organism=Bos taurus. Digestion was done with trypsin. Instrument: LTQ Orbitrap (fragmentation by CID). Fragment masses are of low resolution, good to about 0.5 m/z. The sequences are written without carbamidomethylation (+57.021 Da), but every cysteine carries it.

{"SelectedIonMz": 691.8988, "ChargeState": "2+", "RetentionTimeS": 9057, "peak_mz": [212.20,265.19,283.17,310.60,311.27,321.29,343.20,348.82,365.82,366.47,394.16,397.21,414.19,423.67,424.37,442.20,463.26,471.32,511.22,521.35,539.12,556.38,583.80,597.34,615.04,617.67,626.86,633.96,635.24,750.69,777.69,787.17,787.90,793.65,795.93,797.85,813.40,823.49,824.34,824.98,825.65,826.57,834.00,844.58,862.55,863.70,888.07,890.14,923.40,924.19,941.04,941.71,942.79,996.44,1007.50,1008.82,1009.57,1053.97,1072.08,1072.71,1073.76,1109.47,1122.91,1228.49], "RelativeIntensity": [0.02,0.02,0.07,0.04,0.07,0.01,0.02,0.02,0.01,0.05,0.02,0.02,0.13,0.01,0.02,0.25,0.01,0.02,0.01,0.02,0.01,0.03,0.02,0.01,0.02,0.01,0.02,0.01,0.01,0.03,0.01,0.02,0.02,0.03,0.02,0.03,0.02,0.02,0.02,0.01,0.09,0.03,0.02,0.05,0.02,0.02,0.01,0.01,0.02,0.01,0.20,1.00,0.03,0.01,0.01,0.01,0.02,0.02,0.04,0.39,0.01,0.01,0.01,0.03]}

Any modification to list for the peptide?
Negative.

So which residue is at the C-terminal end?
K = lysine.

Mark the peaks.
a4 at 283.17 | b4 at 311.27 | a5 at 414.19 | b5 at 442.20 | y8^2 at 471.32 | y11^2 at 615.04 | b9 at 862.55 | y8 at 941.71 | y8 M+1 at 942.79 | y9 at 1072.71 | y9 M+1 at 1073.76

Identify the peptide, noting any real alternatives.
GPGVMPPLLFLNK
How sure: 99%

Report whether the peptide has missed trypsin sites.
No, none.

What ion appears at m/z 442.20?
Ion b5 is the peak at m/z 442.20: the first 5 residues (GPGVM), charge 1+.

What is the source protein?
Reticulon (RTN1, E1BP30), residues 574 to 586.

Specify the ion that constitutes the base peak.
The ion at m/z 941.71 is y8, corresponding to the last 8 residues (PPLLFLNK), charge 1+.